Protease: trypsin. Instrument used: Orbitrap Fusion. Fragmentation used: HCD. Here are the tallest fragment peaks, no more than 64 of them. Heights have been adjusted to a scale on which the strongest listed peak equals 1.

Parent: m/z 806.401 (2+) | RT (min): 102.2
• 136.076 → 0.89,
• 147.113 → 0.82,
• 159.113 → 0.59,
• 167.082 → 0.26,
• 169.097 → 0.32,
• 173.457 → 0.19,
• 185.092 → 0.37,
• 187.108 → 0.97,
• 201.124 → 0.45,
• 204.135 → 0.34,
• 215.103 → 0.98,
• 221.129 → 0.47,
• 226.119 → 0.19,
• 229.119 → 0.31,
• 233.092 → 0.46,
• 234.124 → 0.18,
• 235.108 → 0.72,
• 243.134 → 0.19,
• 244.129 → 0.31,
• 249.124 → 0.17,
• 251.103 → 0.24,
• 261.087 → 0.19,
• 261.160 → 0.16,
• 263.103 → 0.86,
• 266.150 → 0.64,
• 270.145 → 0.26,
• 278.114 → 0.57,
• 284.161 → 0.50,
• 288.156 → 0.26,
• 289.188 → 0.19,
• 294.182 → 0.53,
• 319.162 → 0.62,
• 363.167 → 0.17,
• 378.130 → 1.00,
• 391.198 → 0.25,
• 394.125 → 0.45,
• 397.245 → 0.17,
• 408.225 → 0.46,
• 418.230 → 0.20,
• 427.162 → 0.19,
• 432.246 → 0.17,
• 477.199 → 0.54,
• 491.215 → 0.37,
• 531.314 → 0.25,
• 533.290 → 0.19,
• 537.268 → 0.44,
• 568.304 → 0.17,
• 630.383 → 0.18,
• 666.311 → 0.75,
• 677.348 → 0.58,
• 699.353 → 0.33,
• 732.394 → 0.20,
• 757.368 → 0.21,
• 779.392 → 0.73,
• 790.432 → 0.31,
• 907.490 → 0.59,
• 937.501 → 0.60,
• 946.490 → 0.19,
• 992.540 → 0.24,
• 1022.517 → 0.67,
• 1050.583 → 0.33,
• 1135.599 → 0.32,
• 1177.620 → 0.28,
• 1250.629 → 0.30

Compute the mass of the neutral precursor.
1610.787 Da; that is (m/z − 1.00728) times 2.

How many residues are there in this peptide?
13 residues.

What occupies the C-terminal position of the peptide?
Lysine, K.

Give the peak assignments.
147.11 (y1) | 294.18 (y2) | 408.23 (y3) | 537.27 (y4) | 666.31 (y5) | 779.39 (y6) | 907.49 (y7) | 1022.52 (y8) | 1135.60 (y9) | 568.30 (y9(2+)) | 1250.63 (y10) | 699.35 (y11(2+)) | 215.10 (b2) | 477.20 (b4) | 946.49 (b8) | 391.20 (y3-NH3) | 187.11 (a2) | 378.13 (int(DFD)) | 491.22 (int(DFDL))

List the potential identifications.
VDFDLDKIEENFK (secure)
Probably co-isolated: SVTFGQAYQVLEAAK/2 at m/z 806.43, with 288.16 (b3) | 289.19 (y3) | 418.23 (y4) | 531.31 (y5) | 630.38 (y6) | 992.54 (y9) | 1177.62 (y11)